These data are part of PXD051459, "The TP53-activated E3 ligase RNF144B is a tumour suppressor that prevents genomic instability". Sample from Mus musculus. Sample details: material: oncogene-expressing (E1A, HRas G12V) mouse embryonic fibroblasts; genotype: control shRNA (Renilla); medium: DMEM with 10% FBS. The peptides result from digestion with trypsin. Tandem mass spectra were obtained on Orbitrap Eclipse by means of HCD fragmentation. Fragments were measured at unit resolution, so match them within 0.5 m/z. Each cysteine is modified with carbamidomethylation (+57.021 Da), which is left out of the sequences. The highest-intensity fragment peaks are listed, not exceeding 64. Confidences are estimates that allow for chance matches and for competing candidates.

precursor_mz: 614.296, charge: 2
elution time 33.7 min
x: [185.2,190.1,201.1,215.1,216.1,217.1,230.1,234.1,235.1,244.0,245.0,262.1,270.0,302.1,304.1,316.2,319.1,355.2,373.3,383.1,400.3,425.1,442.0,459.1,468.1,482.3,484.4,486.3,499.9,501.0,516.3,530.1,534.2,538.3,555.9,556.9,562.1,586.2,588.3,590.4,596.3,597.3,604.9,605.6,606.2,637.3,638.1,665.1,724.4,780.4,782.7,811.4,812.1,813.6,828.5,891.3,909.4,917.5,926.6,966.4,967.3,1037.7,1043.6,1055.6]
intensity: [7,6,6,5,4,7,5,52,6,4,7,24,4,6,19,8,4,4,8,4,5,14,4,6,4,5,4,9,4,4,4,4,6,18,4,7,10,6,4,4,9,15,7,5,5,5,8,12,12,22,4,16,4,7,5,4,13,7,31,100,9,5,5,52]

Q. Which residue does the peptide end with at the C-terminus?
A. R, that is, arginine.

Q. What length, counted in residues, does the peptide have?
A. The peptide is 11 residues long.

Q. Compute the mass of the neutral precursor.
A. 1226.577 Da [(m/z − 1.00728) × 2].

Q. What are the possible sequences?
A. TAEDSSVLYSR
Assignment confidence: confident, 99%

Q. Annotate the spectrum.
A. 244.0 (y2-H2O), 262.1 (y2), 302.1 (b3), 425.1 (y3), 486.3 (b5-H2O), 538.3 (y4), 637.3 (y5), 724.4 (y6), 811.4 (y7), 909.4 (y8-NH3), 926.6 (y8), 966.4 (b9), 967.3 (b9 M+1), 1055.6 (y9)

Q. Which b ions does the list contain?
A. b3 and b9.

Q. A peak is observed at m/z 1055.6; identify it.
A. At m/z 1055.6 the ion is y9, which denotes the last 9 residues (EDSSVLYSR), charge 1+.

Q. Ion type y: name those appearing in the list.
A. y2, y3, y4, y5, y6, y7, y8 and y9.